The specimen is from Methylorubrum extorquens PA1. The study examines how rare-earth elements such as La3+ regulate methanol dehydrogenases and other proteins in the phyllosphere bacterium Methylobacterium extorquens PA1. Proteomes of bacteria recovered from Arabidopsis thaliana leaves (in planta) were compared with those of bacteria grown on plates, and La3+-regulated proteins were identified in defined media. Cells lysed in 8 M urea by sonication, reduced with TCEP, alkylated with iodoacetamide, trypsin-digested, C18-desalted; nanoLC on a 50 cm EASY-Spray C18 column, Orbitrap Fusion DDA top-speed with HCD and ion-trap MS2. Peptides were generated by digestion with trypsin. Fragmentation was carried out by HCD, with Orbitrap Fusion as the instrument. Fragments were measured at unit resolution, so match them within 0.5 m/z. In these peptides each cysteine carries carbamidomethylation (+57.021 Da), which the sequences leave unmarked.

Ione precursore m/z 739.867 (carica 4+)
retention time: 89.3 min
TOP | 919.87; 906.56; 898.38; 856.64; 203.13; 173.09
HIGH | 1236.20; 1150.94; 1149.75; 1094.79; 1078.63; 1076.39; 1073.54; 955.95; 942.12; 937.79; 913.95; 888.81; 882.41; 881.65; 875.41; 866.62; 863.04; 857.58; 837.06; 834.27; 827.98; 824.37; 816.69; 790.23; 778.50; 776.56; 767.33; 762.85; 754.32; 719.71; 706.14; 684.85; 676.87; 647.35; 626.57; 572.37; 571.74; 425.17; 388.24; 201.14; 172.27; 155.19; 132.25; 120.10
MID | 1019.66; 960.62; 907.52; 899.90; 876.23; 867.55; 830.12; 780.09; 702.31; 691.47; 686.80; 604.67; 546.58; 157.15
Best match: AENGDTAFLDKPESEEEEVFFALLKK
ID confidence: confident, 99%
Formula: C133H202N30O46
Calculated mass: 2955.4389 Da
Share of listed intensity explained: 31%
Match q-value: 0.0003
Protein: Adenosylhomocysteinase (ahcY, A9VYP7)
Protein positions: 146-171
Species: Methylorubrum extorquens
Order taken from the database: A1-E2, N3-D5, T6-A7, D10-K11, P12-E17, E18-V19, A22-L23, L24-K25
Fragment ions: 388.24 = y3, 572.37 = y5, 719.71 = y6, 866.62 = y7, 1094.79 = y9, 898.38 = y15++, 1019.66 = y17++, 1076.39 = y18++, 1149.75 = y19++, 824.37 = y21+++, 919.87 = y24+++, 201.14 = b2, 937.79 = b25+++, 173.09 = a2, 778.50 = a8, 120.10 = F immonium